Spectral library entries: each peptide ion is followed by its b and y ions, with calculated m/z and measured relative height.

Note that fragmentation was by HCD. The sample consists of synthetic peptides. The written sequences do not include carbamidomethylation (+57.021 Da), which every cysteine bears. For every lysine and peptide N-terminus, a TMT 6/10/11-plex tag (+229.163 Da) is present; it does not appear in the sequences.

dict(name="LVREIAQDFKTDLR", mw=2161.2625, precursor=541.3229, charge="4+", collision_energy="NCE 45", peak_mz=[1154.673, 860.981, 663.391, 661.867, 651.374, 626.348, 625.696, 587.354, 577.840, 562.319, 553.671, 520.327, 504.806, 504.278, 456.297, 442.323, 420.779, 403.230, 364.237, 343.254, 299.716, 288.203, 175.119], abundance=[2, 3, 2, 3, 2, 7, 12, 1, 21, 2, 1, 4, 5, 2, 3, 12, 3, 1, 6, 12, 6, 100, 30], assignment=["b(8)", "y(12)++", "b(13)+++", "y(9)++", "b(9)++", "y(8)++", "b(12)+++", "b(11)+++", "b(8)++", "y(7)++", "b(10)+++", "b(7)++", "y(6)++", "y(4)", "b(6)++", "b(2)", "b(5)++", "y(3)", "b(4)++", "b(1)", "b(3)++", "y(2)", "y(1)"])

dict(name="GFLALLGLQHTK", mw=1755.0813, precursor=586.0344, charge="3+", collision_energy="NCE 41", peak_mz=[1142.714, 1025.630, 1014.655, 912.546, 901.571, 855.525, 844.549, 742.441, 731.465, 618.381, 614.382, 547.344, 477.323, 456.777, 434.260, 376.276, 307.695, 287.192], abundance=[3, 2, 6, 8, 46, 2, 19, 8, 74, 100, 35, 33, 69, 2, 17, 37, 11, 4], assignment=["b(9)", "y(7)", "b(8)", "y(6)", "b(7)", "y(5)", "b(6)", "y(4)", "b(5)", "b(4)", "y(3)", "b(3)", "y(2)", "y(6)++", "b(2)", "y(1)", "y(3)++", "b(1)"])

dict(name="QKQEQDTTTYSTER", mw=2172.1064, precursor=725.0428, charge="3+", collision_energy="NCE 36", peak_mz=[1458.634, 1330.576, 1201.533, 1073.475, 1000.005, 958.448, 935.483, 908.450, 884.960, 857.400, 843.545, 841.443, 759.912, 756.352, 709.388, 658.864, 655.305, 608.340, 550.827, 492.241, 486.798, 422.276, 405.209, 304.162, 175.119], abundance=[5, 10, 17, 16, 35, 58, 3, 16, 11, 16, 3, 12, 25, 15, 25, 14, 12, 100, 20, 10, 37, 17, 4, 3, 59], assignment=["y(12)", "y(11)", "y(10)", "y(9)", "b(13)++", "y(8)", "b(12)++", "y(13)++", "b(11)++", "y(7)", "b(3)", "b(10)++", "b(9)++", "y(6)", "b(8)++", "b(7)++", "y(5)", "b(6)++", "b(5)++", "y(4)", "b(4)++", "b(3)++", "y(3)", "y(2)", "y(1)"])

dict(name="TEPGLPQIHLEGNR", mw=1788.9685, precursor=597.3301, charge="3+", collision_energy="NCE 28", peak_mz=[1065.614, 1063.564, 966.512, 952.530, 838.453, 808.436, 751.414, 727.419, 725.369, 722.904, 665.865, 658.382, 614.335, 601.840, 588.310, 532.286, 483.759, 475.226, 460.260, 419.730, 363.188, 346.183, 331.218, 175.119], abundance=[13, 13, 6, 19, 18, 1, 2, 100, 52, 6, 8, 8, 42, 23, 47, 96, 2, 26, 18, 9, 37, 12, 3, 7], assignment=["b(8)", "y(9)", "y(8)", "b(7)", "y(7)", "b(13)++", "b(12)++", "b(5)", "y(6)", "b(11)++", "y(12)++", "b(10)++", "b(4)", "b(9)++", "y(5)", "y(9)++", "y(8)++", "y(4)", "b(2)", "y(7)++", "y(6)++", "y(3)", "b(1)", "y(1)"])

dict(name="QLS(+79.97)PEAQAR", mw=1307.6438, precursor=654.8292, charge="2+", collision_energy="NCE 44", peak_mz=[935.444, 864.407, 671.347, 574.294, 471.313, 445.252, 374.215, 358.229, 246.156, 175.119], abundance=[2, 4, 64, 5, 29, 62, 10, 100, 15, 74], assignment=["b(6)", "b(5)", "y(6)", "y(5)", "b(2)", "y(4)", "y(3)", "b(1)", "y(2)", "y(1)"])

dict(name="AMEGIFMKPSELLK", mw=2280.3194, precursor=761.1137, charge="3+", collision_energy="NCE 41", peak_mz=[1550.938, 1403.870, 1366.763, 1272.829, 1009.505, 991.067, 953.533, 925.547, 915.571, 896.991, 878.464, 861.025, 840.449, 832.515, 818.518, 775.973, 731.396, 702.438, 683.885, 636.918, 618.312, 602.444, 561.290, 489.360, 432.248, 376.276, 301.207], abundance=[3, 3, 5, 5, 26, 5, 5, 5, 100, 13, 45, 8, 25, 3, 16, 14, 51, 9, 41, 12, 54, 27, 37, 31, 29, 65, 54], assignment=["y(9)", "y(8)", "b(8)", "y(7)", "b(7)", "y(13)++", "b(13)++", "y(12)++", "y(6)", "b(12)++", "b(6)", "y(11)++", "b(11)++", "y(10)++", "y(5)", "y(9)++", "b(5)", "y(8)++", "b(8)++", "y(7)++", "b(4)", "y(3)", "b(3)", "y(2)", "b(2)", "y(1)", "b(1)"])

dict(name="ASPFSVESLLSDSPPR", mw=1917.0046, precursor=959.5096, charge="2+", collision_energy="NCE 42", peak_mz=[1617.812, 1530.780, 1462.763, 1433.727, 1286.659, 1260.704, 1199.627, 1147.620, 1100.558, 1034.536, 971.516, 947.504, 884.484, 818.461, 771.400, 719.393, 658.315, 632.361, 571.283, 456.257, 388.239, 369.224, 301.207, 272.172, 175.119], abundance=[1, 5, 2, 1, 3, 1, 2, 3, 4, 7, 7, 7, 2, 7, 2, 14, 2, 9, 3, 100, 32, 22, 38, 6, 14], assignment=["y(15)", "y(14)", "b(12)", "y(13)", "y(12)", "b(10)", "y(11)", "b(9)", "y(10)", "b(8)", "y(9)", "b(7)", "y(8)", "b(6)", "y(7)", "b(5)", "y(6)", "b(4)", "y(5)", "y(4)", "b(2)", "y(3)", "b(1)", "y(2)", "y(1)"])

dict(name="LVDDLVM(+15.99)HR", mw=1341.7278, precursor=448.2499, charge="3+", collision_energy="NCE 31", peak_mz=[884.529, 785.461, 672.377, 671.366, 558.282, 557.350, 459.213, 442.323, 393.700, 343.254, 336.187, 312.178, 279.644, 230.110, 175.119, 156.593], abundance=[4, 27, 100, 3, 21, 24, 41, 14, 2, 14, 8, 18, 9, 3, 19, 3], assignment=["b(6)", "b(5)", "b(4)", "y(5)", "y(4)", "b(3)", "y(3)", "b(2)", "y(6)++", "b(1)", "y(5)++", "y(2)", "y(4)++", "y(3)++", "y(1)", "y(2)++"])

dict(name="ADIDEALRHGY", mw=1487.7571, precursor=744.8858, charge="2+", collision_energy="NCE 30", peak_mz=[1188.564, 1113.610, 1073.537, 960.453, 957.509, 845.426, 844.425, 773.388, 716.384, 654.349, 645.347, 644.345, 625.838, 557.309, 532.263, 529.318, 416.234, 376.162, 301.207], abundance=[11, 6, 29, 10, 13, 71, 23, 29, 34, 23, 24, 100, 18, 66, 10, 11, 87, 58, 28], assignment=["y(10)", "b(8)", "y(9)", "y(8)", "b(7)", "y(7)", "b(6)", "b(5)", "y(6)", "b(10)++", "y(5)", "b(4)", "b(9)++", "b(8)++", "y(4)", "b(3)", "b(2)", "y(3)", "b(1)"])

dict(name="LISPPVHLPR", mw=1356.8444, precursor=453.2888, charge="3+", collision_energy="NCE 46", peak_mz=[815.489, 718.436, 640.423, 621.383, 543.370, 522.315, 456.338, 385.256, 359.722, 343.254, 272.172, 261.661, 175.119], abundance=[2, 15, 1, 9, 100, 28, 74, 20, 1, 96, 48, 9, 44], assignment=["y(7)", "y(6)", "b(4)", "y(5)", "b(3)", "y(4)", "b(2)", "y(3)", "y(6)++", "b(1)", "y(2)", "y(4)++", "y(1)"])

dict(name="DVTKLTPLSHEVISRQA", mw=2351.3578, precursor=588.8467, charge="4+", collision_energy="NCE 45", peak_mz=[1236.670, 1139.617, 1116.703, 1026.533, 1015.655, 939.501, 902.571, 802.442, 707.440, 673.399, 663.924, 607.381, 603.358, 574.331, 560.663, 558.855, 517.648, 508.331, 470.254, 461.247, 451.789, 444.266, 374.215, 345.197, 218.114], abundance=[4, 3, 4, 6, 2, 8, 3, 48, 19, 57, 31, 7, 4, 31, 4, 100, 2, 63, 4, 20, 89, 12, 4, 21, 7], assignment=["y(11)", "y(10)", "b(6)", "y(9)", "b(5)", "y(8)", "b(4)", "y(7)", "b(9)++", "y(6)", "b(8)++", "b(7)++", "y(14)+++", "y(5)", "b(11)+++", "b(6)++", "b(10)+++", "b(5)++", "y(8)++", "y(4)", "b(4)++", "b(2)", "y(3)", "b(1)", "y(2)"])

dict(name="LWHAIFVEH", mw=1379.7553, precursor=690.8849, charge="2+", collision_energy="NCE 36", peak_mz=[1225.693, 1096.651, 997.582, 850.514, 737.430, 666.393, 548.829, 531.256, 529.334, 499.295, 425.760, 384.188, 369.218, 343.254, 285.119, 156.077], abundance=[14, 10, 25, 33, 58, 39, 4, 8, 24, 30, 49, 12, 100, 30, 22, 97], assignment=["b(8)", "b(7)", "b(6)", "b(5)", "b(4)", "b(3)", "b(7)++", "y(4)", "b(2)", "b(6)++", "b(5)++", "y(3)", "b(4)++", "b(1)", "y(2)", "y(1)"])